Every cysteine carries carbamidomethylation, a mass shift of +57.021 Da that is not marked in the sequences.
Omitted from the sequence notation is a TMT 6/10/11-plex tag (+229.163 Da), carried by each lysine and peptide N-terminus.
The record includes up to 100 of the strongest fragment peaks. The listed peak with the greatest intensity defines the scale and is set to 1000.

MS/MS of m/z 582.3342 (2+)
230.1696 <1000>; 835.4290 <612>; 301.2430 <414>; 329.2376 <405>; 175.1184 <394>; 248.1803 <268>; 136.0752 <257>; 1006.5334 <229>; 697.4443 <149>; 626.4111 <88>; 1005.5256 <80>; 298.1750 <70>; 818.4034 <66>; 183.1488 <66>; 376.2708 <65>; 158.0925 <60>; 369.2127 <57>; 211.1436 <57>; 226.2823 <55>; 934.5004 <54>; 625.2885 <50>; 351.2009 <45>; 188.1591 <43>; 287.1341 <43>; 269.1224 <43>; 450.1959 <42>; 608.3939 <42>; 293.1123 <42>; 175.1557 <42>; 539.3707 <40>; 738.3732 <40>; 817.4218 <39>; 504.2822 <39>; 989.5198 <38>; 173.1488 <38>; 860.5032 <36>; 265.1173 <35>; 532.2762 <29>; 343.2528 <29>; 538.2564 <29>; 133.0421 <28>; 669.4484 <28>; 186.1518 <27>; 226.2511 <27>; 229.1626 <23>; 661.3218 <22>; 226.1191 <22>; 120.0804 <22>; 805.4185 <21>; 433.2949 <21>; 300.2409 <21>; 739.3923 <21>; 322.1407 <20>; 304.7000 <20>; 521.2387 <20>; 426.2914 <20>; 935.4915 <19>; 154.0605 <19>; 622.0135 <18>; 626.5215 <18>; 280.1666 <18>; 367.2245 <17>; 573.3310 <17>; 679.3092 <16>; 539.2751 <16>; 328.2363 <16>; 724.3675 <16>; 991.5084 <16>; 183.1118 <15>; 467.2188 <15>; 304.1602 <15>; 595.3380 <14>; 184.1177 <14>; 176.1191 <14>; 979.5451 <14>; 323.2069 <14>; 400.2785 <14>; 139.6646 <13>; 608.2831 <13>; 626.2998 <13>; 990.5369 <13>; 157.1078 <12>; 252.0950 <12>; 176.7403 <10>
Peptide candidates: {"VPLSAYER": 0.99}
Modified residues: only the fixed ones
Formula: C50[13C]4H87N12[15N]O15
Monoisotopic mass: 1162.6549 Da
Precursor mass error: -0.9 ppm
Bond coverage: 7 of 7
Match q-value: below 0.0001
Protein match: Serine/arginine repetitive matrix protein 2 (SRRM2, Q9UQ35)
Residues: 2385-2392
Taxon: Homo sapiens
Fragment ions: 136.08 = imm(Y); 157.11 = y1-H2O; 158.09 = y1-NH3; 175.12 = y1; 183.15 = internal PL-CO; 211.14 = internal PL; 230.17 = whole tag; 265.12 = internal YE-CO; 280.17 = internal PLS-H2O; 287.13 = y2-NH3; 293.11 = internal YE; 298.18 = internal PLS; 301.24 = a1; 304.16 = y2; 322.14 = internal SAY; 329.24 = b1; 369.21 = internal PLSA; 426.29 = b2; 450.20 = y3-NH3; 467.22 = y3; 521.24 = y4-NH3; 532.28 = internal PLSAY; 538.26 = y4; 539.37 = b3; 573.33 = precursor-H2O++; 608.39 = b4-H2O; 625.29 = y5; 626.41 = b4; 669.45 = a5; 697.44 = b5; 738.37 = y6; 817.42 = y7-H2O; 818.40 = y7-NH3; 835.43 = y7; 860.50 = b6

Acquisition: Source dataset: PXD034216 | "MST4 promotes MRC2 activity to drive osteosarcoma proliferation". Derived from Homo sapiens. Conditions of this sample: strain: SaOS-2; material: osteosarcoma cells; tmt mix: MST4 overexpression and empty vector control, three replicates each. Proteins were proteolysed with trypsin. MS instrument: Orbitrap Fusion | fragmentation: HCD.